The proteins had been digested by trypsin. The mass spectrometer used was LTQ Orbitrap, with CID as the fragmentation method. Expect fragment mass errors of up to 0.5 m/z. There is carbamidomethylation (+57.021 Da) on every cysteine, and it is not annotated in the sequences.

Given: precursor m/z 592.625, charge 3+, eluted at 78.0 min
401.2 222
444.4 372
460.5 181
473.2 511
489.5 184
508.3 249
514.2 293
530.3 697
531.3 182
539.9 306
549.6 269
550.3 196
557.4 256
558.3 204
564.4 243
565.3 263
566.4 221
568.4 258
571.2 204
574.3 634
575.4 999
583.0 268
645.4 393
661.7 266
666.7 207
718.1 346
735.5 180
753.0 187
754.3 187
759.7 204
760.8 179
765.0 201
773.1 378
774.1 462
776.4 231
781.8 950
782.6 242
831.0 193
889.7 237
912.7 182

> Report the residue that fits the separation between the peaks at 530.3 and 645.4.
Taking the difference yields 115.1, in agreement with aspartate (D), residue mass 115.0.

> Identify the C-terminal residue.
Arginine, i.e. R.

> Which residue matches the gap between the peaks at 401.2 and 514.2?
The distance between the peaks is 113.0, which fits the residue mass of leucine or isoleucine (L/I), 113.1.

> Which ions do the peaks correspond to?
- 781.8: y12^2
- 530.3: y4
- 645.4: y5
- 773.1: y6
- 444.4: y7^2
- 514.2: b4
- 776.4: b6
- 401.2: b3
- 531.3: y4+i

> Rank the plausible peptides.
TLWLFDINQDPEER 99%

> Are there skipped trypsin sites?
No.

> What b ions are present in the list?
b3, b4 and b6.

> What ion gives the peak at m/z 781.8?
Assignment for m/z 781.8: y12^2, i.e. the last 12 residues (WLFDINQDPEER), charge 2+.

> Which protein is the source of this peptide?
Arylsulfatase B (Arsb, P50429), residues 472 to 485.